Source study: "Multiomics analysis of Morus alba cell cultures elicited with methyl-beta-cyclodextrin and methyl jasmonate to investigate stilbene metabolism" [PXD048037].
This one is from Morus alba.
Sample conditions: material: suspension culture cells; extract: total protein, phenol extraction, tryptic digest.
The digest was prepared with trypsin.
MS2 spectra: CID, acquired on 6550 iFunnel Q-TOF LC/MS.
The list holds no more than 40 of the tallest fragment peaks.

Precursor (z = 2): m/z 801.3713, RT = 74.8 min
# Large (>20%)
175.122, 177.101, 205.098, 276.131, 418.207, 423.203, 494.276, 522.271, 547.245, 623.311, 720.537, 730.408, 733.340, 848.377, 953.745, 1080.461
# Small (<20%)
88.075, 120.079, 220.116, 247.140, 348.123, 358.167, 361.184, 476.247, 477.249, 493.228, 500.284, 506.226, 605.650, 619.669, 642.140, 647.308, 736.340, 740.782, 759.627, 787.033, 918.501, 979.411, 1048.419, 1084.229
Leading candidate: GFAFVTMDSVEGADR
Conf.: 0.99
Close rivals: none found
Calculated mass: 1600.7192 Da; Mass error: +5.5 ppm; Bond coverage: 11 of 14; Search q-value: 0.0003; Order taken from the database: G1-F2, S9-V10, A13-D14
Annotation:
120.079,immonium F
175.122,y1
177.101,a2
205.098,b2
276.131,b3
348.123,internal-TMD
358.167,y7-H2O²⁺
361.184,y3
418.207,y4
423.203,b4
494.276,a5
522.271,b5
547.245,y5
623.311,b6
733.340,y7
736.340,b7-H2O
848.377,y8
979.411,y9
1080.461,y10